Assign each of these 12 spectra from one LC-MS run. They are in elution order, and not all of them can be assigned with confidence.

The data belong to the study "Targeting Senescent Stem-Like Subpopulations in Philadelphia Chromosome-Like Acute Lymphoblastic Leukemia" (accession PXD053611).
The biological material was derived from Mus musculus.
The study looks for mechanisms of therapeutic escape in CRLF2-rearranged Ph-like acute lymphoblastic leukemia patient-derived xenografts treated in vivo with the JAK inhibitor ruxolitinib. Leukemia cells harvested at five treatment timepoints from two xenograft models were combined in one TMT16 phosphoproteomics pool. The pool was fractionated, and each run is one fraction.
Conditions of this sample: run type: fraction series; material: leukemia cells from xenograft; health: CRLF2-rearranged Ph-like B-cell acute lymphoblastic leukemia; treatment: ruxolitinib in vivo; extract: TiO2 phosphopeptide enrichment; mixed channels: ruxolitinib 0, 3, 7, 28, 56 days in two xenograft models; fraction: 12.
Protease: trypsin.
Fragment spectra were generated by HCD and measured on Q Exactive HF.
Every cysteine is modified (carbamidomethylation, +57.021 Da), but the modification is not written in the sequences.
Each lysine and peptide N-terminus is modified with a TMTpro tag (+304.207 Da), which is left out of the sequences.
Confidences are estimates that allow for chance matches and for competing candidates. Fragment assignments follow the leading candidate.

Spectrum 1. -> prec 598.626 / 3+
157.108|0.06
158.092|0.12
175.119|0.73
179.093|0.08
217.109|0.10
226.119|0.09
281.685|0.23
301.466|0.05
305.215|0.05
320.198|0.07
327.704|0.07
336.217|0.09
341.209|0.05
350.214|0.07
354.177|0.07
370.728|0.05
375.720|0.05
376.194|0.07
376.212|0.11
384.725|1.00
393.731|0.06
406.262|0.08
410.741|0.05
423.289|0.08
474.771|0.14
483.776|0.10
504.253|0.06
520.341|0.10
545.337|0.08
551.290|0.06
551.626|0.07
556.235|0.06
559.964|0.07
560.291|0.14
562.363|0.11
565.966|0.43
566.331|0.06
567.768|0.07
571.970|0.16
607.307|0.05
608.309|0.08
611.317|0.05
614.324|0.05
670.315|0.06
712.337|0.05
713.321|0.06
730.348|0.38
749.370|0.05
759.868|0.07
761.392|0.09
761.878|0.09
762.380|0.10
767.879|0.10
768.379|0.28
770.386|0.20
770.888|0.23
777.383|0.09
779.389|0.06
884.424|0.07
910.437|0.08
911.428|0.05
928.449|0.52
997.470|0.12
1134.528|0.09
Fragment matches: none made
Interpretation: unassigned

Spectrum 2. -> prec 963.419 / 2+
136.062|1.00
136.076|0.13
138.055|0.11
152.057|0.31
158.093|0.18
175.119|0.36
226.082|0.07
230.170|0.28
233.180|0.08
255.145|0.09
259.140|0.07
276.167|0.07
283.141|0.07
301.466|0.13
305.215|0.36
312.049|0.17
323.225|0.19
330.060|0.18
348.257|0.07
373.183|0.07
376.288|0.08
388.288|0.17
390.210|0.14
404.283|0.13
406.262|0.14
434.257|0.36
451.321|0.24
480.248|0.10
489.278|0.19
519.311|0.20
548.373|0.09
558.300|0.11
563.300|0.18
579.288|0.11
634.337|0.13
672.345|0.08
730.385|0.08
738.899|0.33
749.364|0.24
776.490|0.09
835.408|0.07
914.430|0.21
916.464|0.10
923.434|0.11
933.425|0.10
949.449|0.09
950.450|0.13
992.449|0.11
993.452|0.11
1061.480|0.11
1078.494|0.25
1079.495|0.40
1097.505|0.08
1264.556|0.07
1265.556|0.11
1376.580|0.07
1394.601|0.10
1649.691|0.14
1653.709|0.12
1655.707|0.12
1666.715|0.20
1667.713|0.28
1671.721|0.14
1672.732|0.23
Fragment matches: 1079.495 -> y9-H3PO4 M+1; 175.119 -> y1; 305.215 -> intact tag; 434.257 -> b1; 1078.494 -> y9-H3PO4; 749.364 -> b4; 489.278 -> y4; 158.093 -> y1-NH3; 563.300 -> b2; 390.210 -> y3; 406.262 -> a1; 634.337 -> b3; 136.076 -> imm Y; 950.450 -> y8-H3PO4 M+1; 558.300 -> y5-H3PO4; 1265.556 -> y11-H3PO4 M+1; 993.452 -> b6 M+1; 992.449 -> b6; 949.449 -> y8-H3PO4; 672.345 -> y6-H3PO4; 276.167 -> y2; 1264.556 -> y11-H3PO4; 835.408 -> y7-H3PO4; 373.183 -> y3-NH3; 259.140 -> y2-NH3
Interpretation: EEADENYNS(ph)VNTR as its M+1 isotope - 99%
Modified residues: phosphorylation on S9 | Molecular formula: C69[13C]7H119N20[15N]2O34P | Cleavages seen: 9 of 12 | From protein: Syntaxin-4 (Stx4, P70452) | Position in protein: 109-121 | Organism: Mus musculus | Order not fixed by the main ion series: E5-N6, Y7-S9

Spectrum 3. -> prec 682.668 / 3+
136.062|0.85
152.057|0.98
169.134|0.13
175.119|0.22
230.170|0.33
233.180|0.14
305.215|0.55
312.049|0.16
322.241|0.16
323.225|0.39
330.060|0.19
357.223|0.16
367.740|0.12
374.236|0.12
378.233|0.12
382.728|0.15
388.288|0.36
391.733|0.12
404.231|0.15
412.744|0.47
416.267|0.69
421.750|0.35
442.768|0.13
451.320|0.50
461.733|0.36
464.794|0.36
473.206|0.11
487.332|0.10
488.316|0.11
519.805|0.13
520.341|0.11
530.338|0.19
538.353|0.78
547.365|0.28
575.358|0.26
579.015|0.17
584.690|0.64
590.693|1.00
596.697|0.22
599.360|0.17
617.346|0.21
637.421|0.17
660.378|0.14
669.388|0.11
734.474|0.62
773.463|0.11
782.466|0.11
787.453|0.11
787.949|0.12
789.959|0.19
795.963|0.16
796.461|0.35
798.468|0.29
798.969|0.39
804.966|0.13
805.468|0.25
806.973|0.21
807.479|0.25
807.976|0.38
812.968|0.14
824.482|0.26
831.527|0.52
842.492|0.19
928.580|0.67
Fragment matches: 538.353 -> y2; 416.267 -> y5^2; 928.580 -> y6; 734.474 -> y4; 305.215 -> intact tag; 831.527 -> y5; 451.320 -> y1; 464.794 -> y6^2; 530.338 -> b2-H3PO4; 637.421 -> y3; 367.740 -> y4^2; 520.341 -> y2-H2O
Interpretation: S(ph)RS(ph)RS(ph)PPPVSK - 50%

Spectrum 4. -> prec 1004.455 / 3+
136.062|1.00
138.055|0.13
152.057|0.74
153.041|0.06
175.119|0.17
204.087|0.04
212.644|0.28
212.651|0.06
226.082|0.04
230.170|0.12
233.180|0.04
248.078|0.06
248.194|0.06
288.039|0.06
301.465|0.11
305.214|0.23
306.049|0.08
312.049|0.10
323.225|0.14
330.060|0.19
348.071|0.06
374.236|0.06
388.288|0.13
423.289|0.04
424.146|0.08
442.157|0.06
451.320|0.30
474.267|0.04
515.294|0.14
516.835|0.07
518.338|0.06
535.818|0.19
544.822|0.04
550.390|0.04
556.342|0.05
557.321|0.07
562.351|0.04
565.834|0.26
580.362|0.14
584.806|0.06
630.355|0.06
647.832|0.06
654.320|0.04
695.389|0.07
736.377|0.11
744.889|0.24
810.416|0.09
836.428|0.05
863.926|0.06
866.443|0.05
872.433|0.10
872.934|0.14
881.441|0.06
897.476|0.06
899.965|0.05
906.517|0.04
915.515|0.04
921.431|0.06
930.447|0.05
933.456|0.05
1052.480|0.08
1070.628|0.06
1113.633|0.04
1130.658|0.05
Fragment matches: 451.320 -> y1; 565.834 -> b7^2; 744.889 -> b10^2; 305.214 -> intact tag; 580.362 -> y2; 872.934 -> b13-H3PO4^2 M+1; 736.377 -> b10-NH3^2; 872.433 -> b13-H3PO4^2; 810.416 -> y4; 557.321 -> b7-NH3^2; 695.389 -> y3; 518.338 -> b2; 630.355 -> b8^2; 1130.658 -> b7; 562.351 -> y2-H2O; 1113.633 -> b7-NH3
Interpretation: GRLVREDENDAS(ph)DDEDDDEK as its M+1 isotope - 90%
Modified residues: phosphorylation on S12 | Molecular formula: C105[13C]14H191N30[15N]4O54P | Cleavages seen: 8 of 19 | From protein: PAX3- and PAX7-binding protein 1 (Paxbp1, P58501) | Position in protein: 253-272 | Organism: Mus musculus | Order not fixed by the main ion series: G1-R2, L3-D7, N9-D10, A11-D16

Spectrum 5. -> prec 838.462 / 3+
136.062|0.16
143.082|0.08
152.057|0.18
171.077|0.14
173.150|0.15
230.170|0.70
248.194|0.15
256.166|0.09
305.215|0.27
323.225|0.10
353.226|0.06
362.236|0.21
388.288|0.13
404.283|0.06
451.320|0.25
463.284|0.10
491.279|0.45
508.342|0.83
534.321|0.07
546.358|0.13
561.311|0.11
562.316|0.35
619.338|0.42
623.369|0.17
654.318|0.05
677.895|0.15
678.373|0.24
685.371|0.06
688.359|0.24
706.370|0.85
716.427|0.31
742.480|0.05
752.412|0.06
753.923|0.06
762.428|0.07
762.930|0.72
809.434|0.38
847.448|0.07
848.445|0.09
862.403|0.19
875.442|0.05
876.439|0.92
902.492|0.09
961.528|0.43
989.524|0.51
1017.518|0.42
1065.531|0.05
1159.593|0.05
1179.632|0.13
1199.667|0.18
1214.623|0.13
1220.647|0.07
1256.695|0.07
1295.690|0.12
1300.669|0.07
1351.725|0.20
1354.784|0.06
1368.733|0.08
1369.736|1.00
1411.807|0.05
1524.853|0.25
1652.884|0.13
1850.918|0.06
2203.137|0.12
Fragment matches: 876.439 -> b7; 706.370 -> b5; 508.342 -> y2; 762.930 -> y9^2; 989.524 -> b8; 491.279 -> b2; 961.528 -> a8; 619.338 -> b4; 809.434 -> y5; 562.316 -> b3; 716.427 -> int P(ox)GP(ox)K; 305.215 -> intact tag; 1524.853 -> y9; 451.320 -> y1; 678.373 -> a5; 688.359 -> b5-H2O; 362.236 -> b1; 623.369 -> y3; 677.895 -> y7^2; 171.077 -> int P(ox)G; 546.358 -> int P(ox)K; 463.284 -> a2; 848.445 -> a7; 902.492 -> int P(ox)GP(ox)KGE; 143.082 -> int P(ox)G-CO; 847.448 -> int P(ox)KGED; 534.321 -> a3; 753.923 -> y9-H2O^2; 752.412 -> y4; 1354.784 -> y7; 1159.593 -> b10; 1411.807 -> y8
Interpretation: GEAGSP(ox)GIP(ox)GP(ox)KGEDGK - 75%

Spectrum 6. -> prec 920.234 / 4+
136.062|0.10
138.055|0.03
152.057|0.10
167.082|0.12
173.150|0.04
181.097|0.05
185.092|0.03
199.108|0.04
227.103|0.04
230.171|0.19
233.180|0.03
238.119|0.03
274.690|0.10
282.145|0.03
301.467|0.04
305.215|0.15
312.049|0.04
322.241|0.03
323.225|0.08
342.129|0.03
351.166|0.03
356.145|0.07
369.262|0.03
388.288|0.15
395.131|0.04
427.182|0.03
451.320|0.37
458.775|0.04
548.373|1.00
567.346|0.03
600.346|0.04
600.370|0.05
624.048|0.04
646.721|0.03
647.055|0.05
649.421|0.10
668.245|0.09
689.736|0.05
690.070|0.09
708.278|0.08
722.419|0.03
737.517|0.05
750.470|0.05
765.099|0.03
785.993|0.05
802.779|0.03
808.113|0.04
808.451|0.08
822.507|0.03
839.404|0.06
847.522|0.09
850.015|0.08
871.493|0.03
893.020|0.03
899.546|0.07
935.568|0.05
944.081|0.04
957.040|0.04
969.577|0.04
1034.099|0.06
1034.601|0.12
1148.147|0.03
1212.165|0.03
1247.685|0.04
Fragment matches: 548.373 -> y2; 451.320 -> y1; 305.215 -> intact tag; 1034.601 -> b11-H3PO4^2 M+1; 167.082 -> int SP-H2O; 274.690 -> y2^2; 649.421 -> y3; 847.522 -> y5; 850.015 -> b7^2; 899.546 -> b8^2; 356.145 -> int EPE; 1034.099 -> b11-H3PO4^2; 750.470 -> y4; 737.517 -> b1; 181.097 -> int PT-H2O; 227.103 -> int EP; 458.775 -> y6-H3PO4^2; 199.108 -> int PT; 969.577 -> b10-H3PO4^2; 427.182 -> int PEEA; 369.262 -> b1^2; 185.092 -> int SP
Interpretation: KSSPKEEVAS(ph)EPEEAAS(ph)PTTPK as its M+2 isotope - 95%
Modified residues: phosphorylation on S10 and phosphorylation on S17 | Molecular formula: C129[13C]28H261N29[15N]8O57P2 | Cleavages seen: 8 of 21 | From protein: Nucleolar protein 56 (Nop56, Q9D6Z1) | Position in protein: 527-548 | Organism: Mus musculus | Order not fixed by the main ion series: S2-E7, A9-S17

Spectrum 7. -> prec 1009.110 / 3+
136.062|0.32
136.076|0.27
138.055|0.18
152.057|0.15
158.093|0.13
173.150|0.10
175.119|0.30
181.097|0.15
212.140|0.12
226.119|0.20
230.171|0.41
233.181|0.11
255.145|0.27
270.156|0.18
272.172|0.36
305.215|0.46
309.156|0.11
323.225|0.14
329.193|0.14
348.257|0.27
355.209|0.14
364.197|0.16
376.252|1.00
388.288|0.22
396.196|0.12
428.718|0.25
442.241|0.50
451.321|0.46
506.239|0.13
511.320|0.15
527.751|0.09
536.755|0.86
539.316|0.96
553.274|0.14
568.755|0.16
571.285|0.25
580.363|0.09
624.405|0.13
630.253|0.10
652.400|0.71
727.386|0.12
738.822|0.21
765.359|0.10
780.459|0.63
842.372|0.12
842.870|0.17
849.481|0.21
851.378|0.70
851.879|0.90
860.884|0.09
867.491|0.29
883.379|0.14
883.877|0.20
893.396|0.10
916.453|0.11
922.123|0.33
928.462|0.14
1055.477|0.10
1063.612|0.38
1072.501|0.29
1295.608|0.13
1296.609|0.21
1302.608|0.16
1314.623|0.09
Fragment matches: 376.252 -> b1; 539.316 -> b2; 536.755 -> y9-CH4SO^2; 652.400 -> b3; 780.459 -> b4; 442.241 -> y4-CH4SO; 305.215 -> intact tag; 1063.612 -> b7-H3PO4; 272.172 -> y2; 175.119 -> y1; 1072.501 -> y9-CH4SO; 867.491 -> b5; 136.076 -> imm Y; 255.145 -> y2-NH3; 348.257 -> a1; 571.285 -> y5-CH4SO; 849.481 -> b5-H2O; 883.877 -> y15-H3PO4^2 M+1; 364.197 -> y6-CH4SO^2; 568.755 -> y9^2; 511.320 -> a2; 883.379 -> y15-H3PO4^2; 355.209 -> y3-CH4SO; 158.093 -> y1-NH3; 624.405 -> a3; 506.239 -> y4; 396.196 -> y6^2; 727.386 -> y6-CH4SO
Interpretation: AYLQSIT(ph)PQGYS(ph)DSEERESM(ox)PR as its M+1 isotope - 85% / AYLQSIT(ph)PQGYSDS(ph)EERESM(ox)PR as its M+1 isotope - 5%
The fragments leave the site open.
Modified residues: phosphorylation on T7, phosphorylation on S12 and oxidation on M20 | Molecular formula: C115[13C]7H193N31[15N]2O50P2S | Cleavages seen: 10 of 21 | From protein: Zinc finger E-box-binding homeobox 2 (Zeb2, Q9R0G7) | Position in protein: 1111-1132 | Organism: Mus musculus | Order not fixed by the main ion series: I6-D13, S14-E16, R17-E18, S19-M20

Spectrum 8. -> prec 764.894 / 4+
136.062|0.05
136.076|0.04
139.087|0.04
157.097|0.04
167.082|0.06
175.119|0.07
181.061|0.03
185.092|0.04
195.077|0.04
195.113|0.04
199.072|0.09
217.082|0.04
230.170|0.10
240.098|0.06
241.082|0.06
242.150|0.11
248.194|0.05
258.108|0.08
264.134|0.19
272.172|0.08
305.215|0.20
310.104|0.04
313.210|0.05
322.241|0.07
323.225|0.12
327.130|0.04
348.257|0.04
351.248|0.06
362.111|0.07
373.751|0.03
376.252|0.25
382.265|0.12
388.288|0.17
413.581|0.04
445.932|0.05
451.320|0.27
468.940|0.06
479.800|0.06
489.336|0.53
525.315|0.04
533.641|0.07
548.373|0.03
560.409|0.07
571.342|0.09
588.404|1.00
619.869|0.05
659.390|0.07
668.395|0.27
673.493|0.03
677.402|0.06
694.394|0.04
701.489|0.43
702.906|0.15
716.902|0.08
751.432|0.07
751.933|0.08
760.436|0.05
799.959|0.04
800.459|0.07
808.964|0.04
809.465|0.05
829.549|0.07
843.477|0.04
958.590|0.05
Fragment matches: 588.404 -> b3; 489.336 -> b2; 701.489 -> b4; 668.395 -> y9-H3PO4^2; 451.320 -> y1; 376.252 -> b1; 305.215 -> intact tag; 382.265 -> y3^2; 242.150 -> int IQ; 571.342 -> y7-H3PO4^2; 199.072 -> int ES-H2O; 258.108 -> int QE; 560.409 -> a3; 829.549 -> b5; 362.111 -> int S(ph)PP; 240.098 -> int QE-H2O; 167.082 -> int PS-H2O; 313.210 -> int RR; 619.869 -> y8-H3PO4^2; 760.436 -> y11-H3PO4^2; 809.465 -> y12-H3PO4^2 M+1; 958.590 -> b6; 217.082 -> int ES; 348.257 -> a1; 195.113 -> int PP; 157.097 -> int PS-CO; 185.092 -> int PS; 808.964 -> y12-H3PO4^2; 373.751 -> y3-NH3^2; 673.493 -> a4
Interpretation: ALVIQESES(ph)PPSPPPS(ph)PDRRK as its M+1 isotope - 70% / ALVIQES(ph)ESPPSPPPS(ph)PDRRK as its M+1 isotope - 25%
The fragments leave the site open.
From protein: Euchromatic histone lysine N-methyltransferase 2 (Ehmt2, A2CG77) | Position in protein: 199-219 | Organism: Mus musculus

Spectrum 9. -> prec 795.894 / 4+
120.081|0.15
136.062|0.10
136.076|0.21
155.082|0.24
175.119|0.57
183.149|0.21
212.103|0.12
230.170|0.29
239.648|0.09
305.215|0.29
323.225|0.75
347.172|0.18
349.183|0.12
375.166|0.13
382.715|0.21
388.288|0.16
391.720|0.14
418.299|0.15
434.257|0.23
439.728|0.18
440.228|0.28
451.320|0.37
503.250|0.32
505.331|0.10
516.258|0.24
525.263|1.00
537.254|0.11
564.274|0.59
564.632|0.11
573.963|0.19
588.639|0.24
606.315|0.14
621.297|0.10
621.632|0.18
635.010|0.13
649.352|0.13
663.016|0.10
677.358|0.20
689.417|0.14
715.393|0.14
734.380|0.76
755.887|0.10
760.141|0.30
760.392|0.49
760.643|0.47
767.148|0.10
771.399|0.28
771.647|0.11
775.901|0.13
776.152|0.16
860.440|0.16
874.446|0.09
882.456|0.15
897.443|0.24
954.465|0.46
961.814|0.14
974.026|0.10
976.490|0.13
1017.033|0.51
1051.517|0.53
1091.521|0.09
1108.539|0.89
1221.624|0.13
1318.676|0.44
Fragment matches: 525.263 -> b7-H3PO4^2; 1108.539 -> y11; 734.380 -> y7; 564.274 -> y5; 175.119 -> y1; 1051.517 -> y10; 1017.033 -> y19^2; 954.465 -> y9; 1318.676 -> y13; 305.215 -> intact tag; 440.228 -> b5^2; 155.082 -> int GP; 897.443 -> y8; 434.257 -> b1; 136.076 -> imm Y; 382.715 -> b4^2; 677.358 -> y6; 621.632 -> b13^3 M+1; 120.081 -> imm F; 882.456 -> b13-H3PO4^2; 715.393 -> int PVRSFQ; 1221.624 -> y12; 375.166 -> int GPGY; 212.103 -> int GPG; 349.183 -> y3; 621.297 -> b13^3; 1091.521 -> y11-NH3
Interpretation: ESSRDTS(ph)PVRSFQPLGPGYGISQSSR as its M+1 isotope - 80% / ESSRDT(ph)SPVRSFQPLGPGYGISQSSR as its M+1 isotope - 15%
The fragments leave the site open.
From protein: CLIP-associating protein 2 (Clasp2, Q8BRT1) | Position in protein: 541-566 | Organism: Mus musculus

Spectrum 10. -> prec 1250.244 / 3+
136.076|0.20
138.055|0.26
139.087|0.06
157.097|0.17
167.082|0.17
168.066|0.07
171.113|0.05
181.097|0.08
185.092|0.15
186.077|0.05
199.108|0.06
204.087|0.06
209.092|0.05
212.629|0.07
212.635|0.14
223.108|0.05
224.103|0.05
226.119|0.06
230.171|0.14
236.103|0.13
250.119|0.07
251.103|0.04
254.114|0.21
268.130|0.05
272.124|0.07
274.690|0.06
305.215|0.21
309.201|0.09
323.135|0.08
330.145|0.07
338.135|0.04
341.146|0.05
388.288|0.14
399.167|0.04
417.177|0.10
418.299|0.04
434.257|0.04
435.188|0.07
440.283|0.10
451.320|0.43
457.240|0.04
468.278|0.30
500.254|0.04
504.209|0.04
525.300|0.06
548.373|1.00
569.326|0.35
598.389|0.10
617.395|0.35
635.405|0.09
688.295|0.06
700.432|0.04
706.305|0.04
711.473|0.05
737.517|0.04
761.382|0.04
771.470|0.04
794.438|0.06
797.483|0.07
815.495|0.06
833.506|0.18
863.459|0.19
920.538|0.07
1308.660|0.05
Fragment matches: 548.373 -> y2; 451.320 -> y1; 617.395 -> y3-H2O; 569.326 -> b2; 468.278 -> b1; 254.114 -> int PSS-H2O; 305.215 -> intact tag; 136.076 -> imm Y; 863.459 -> b5-H3PO4; 833.506 -> y5; 167.082 -> int PS-H2O; 157.097 -> int PS-CO; 185.092 -> int PS; 440.283 -> a1; 635.405 -> y3; 309.201 -> y3-H2O^2; 181.097 -> int TP-H2O; 435.188 -> int SPSY; 272.124 -> int PSS; 920.538 -> y6; 794.438 -> b4; 226.119 -> int PQ; 815.495 -> y5-H2O; 274.690 -> y2^2; 199.108 -> int TP; 171.113 -> int TP-CO; 223.108 -> int SY-CO; 251.103 -> int SY; 338.135 -> int SYS
Interpretation: YTPQS(ph)PTY(ph)TPSSPSYSPSSPSYSPTSPK as its M+2 isotope - 35% / YTPQS(ph)PT(ph)YTPSSPSYSPSSPSYSPTSPK as its M+2 isotope - 20%
The fragments leave the site open.

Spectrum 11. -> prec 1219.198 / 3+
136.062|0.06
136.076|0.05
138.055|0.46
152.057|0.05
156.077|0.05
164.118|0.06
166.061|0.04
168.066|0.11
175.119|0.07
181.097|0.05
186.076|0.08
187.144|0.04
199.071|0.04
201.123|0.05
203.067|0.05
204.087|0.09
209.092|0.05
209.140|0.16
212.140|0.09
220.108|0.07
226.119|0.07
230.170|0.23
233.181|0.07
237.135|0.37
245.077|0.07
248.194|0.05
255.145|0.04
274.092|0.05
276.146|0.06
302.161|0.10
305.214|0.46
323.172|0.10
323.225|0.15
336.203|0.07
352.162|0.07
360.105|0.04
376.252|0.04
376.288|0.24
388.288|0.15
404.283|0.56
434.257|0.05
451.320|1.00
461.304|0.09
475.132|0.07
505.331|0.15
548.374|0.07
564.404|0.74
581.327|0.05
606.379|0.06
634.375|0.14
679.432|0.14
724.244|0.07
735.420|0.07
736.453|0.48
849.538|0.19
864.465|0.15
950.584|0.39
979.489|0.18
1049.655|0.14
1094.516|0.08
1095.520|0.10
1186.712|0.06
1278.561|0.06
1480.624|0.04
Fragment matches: 451.320 -> y1; 564.404 -> y2; 404.283 -> b1; 736.453 -> y4; 305.214 -> intact tag; 950.584 -> y6; 237.135 -> int VH; 376.288 -> a1; 849.538 -> y5; 979.489 -> b6; 209.140 -> int VH-CO; 864.465 -> b5; 505.331 -> b2; 679.432 -> y3; 634.375 -> b3; 1049.655 -> y7; 1095.520 -> b7 M+1; 1094.516 -> b7; 352.162 -> int DVH; 336.203 -> int VHV; 735.420 -> b4; 475.132 -> int DDDE; 245.077 -> int ED; 1278.561 -> b9-H3PO4; 606.379 -> a3; 1186.712 -> y8; 203.067 -> int DS; 201.123 -> int VT; 1480.624 -> b11-H3PO4; 360.105 -> int EDD
Interpretation: VTETEDDS(ph)DSDSDDDEDDVHVTIGDIK as its M+1 isotope - 70% / VTETEDDSDS(ph)DSDDDEDDVHVTIGDIK as its M+1 isotope - 20% / VTETEDDSDSDS(ph)DDDEDDVHVTIGDIK as its M+1 isotope - 10%
The fragments leave the site open.
From protein: Pre-mRNA 3'-end-processing factor FIP1 (Fip1l1, Q9D824) | Position in protein: 77-103 | Organism: Mus musculus

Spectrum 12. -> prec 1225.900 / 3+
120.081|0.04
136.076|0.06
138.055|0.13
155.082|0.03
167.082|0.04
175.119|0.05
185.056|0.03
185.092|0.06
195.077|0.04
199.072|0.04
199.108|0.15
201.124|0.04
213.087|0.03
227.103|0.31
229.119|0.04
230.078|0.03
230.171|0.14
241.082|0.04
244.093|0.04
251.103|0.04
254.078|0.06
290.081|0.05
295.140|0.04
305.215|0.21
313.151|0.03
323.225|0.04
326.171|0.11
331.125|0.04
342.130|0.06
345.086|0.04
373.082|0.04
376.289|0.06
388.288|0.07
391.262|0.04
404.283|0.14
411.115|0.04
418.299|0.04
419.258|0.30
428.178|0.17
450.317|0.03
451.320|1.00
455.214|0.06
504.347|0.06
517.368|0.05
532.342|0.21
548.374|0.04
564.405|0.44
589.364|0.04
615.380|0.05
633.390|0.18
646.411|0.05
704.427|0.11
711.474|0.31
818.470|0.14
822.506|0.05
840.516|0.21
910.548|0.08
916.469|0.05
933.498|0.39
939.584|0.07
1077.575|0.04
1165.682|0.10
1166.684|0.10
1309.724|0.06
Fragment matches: 451.320 -> y1; 564.405 -> y2; 933.498 -> b6; 227.103 -> int PE; 711.474 -> y3; 419.258 -> b1; 305.215 -> intact tag; 840.516 -> y4; 532.342 -> b2; 633.390 -> b3; 199.108 -> int PE-CO; 818.470 -> b5; 326.171 -> int PEV; 704.427 -> b4; 1166.684 -> y7 M+1; 1165.682 -> y7; 939.584 -> y5; 504.347 -> a2; 455.214 -> int PEVE; 136.076 -> imm Y; 185.092 -> int DP-CO; 342.130 -> int EDP; 822.506 -> y4-H2O; 916.469 -> b6-NH3; 615.380 -> b3-H2O; 290.081 -> int CE; 244.093 -> int QD; 120.081 -> imm F; 391.262 -> a1; 201.124 -> int EV-CO; 229.119 -> int EV; 213.087 -> int DP; 230.078 -> int ND
Interpretation: NLTANDPS(ph)QDYVASDCEEDPEVEFLK as its M+2 isotope - 40% / NLTANDPSQDYVAS(ph)DCEEDPEVEFLK as its M+2 isotope - 30% / NLTANDPSQDY(ph)VASDCEEDPEVEFLK as its M+2 isotope - 20%
The fragments leave the site open.
From protein: Corepressor interacting with RBPJ 1 (Cir1, Q9DA19) | Position in protein: 189-214 | Organism: Mus musculus